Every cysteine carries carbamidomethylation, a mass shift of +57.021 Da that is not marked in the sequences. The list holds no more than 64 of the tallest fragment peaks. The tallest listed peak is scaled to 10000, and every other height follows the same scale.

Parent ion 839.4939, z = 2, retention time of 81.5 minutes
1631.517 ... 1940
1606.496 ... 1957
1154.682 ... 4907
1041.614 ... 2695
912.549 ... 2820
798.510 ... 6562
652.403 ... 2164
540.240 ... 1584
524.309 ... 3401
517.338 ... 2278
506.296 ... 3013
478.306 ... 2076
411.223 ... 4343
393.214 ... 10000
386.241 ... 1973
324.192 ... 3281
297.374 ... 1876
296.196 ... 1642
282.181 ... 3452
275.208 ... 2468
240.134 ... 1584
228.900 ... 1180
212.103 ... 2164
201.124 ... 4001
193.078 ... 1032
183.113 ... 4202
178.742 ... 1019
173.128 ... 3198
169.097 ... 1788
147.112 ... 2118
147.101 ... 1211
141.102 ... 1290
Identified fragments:
mz,ion
141.102,int. PA-CO
147.112,y1
169.097,int. PA
173.128,int. LS-CO
183.113,a2
201.124,int. LS
212.103,int. NP
275.208,y2
282.181,int. PAL
296.196,a3
324.192,b3
386.241,y3-H2O
393.214,b4-H2O
411.223,b4
506.296,b5-H2O
517.338,y4
524.309,b5
652.403,int. PALLEK
798.510,y7
912.549,y8
1154.682,y10
Possible identities:
1. [Gln->pyro-Glu]-QVLSILENPALLEKK (0.99)
Precursor error: +1.2 ppm | Matched intensity: 80% | Bonds covered: 8 of 14 | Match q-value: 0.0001 | Protein: Glutamate pyruvate transaminase (MMYC01_200025, A0A150ASR7) | Position in protein: 73-87 | Order not shown by the fragments: Q1-L3, L6-E7, P9-L11, L12-E13

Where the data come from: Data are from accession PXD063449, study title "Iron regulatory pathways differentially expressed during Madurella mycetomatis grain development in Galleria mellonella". Biological source: Madurella mycetomatis. Mycelia grown 7 days in iron-deplete medium, ground in liquid nitrogen, SDS lysis, FASP tryptic digest; 250 ng peptides on Dionex RSLCnano with Q Exactive, 2 h 13 min gradient, Top15 DDA; Proteome Discoverer search. Sample conditions: strain: MM55; material: mycelia; treatment: iron limitation; time: 7 days; medium: iron-deplete yeast nitrogen base with glucose and glutamine, pH 6.5; extract: SDS lysate, FASP tryptic digest. Enzyme: trypsin. These are HCD spectra acquired on Q Exactive.